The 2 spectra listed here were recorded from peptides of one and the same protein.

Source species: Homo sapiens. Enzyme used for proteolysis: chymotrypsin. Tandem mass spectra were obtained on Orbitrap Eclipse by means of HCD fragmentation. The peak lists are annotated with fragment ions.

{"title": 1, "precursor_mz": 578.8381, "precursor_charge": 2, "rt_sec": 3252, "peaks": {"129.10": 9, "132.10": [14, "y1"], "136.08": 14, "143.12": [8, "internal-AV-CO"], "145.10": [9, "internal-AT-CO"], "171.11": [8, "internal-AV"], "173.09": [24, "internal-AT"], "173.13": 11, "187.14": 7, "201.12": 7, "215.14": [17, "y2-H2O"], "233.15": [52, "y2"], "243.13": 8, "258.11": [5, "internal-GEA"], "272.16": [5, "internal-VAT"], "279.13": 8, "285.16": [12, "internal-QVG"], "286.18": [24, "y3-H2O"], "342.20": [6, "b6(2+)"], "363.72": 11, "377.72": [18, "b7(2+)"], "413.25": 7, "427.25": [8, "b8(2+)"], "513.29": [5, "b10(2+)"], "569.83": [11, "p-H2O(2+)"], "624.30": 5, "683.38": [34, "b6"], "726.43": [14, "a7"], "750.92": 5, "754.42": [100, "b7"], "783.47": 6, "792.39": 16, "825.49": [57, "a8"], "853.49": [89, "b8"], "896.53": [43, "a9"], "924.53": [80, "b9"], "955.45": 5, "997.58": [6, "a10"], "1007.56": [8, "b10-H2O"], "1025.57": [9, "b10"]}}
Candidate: LRQVGEAVATL (0.99)

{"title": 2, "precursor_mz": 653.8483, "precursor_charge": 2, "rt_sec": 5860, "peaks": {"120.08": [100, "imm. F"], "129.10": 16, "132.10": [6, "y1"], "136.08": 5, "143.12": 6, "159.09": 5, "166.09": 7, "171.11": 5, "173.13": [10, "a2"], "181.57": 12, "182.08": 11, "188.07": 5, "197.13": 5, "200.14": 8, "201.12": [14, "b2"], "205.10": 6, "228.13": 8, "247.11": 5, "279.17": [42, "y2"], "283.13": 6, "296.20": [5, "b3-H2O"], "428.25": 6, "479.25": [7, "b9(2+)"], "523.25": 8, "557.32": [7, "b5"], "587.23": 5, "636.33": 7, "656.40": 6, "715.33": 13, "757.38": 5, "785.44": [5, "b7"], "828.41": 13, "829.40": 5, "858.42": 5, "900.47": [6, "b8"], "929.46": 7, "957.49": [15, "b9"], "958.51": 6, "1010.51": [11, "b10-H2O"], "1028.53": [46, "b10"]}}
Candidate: VTLKDVEDGAFL (0.99)

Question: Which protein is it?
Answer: Sickle tail protein homolog (KIAA1217, Q5T5P2).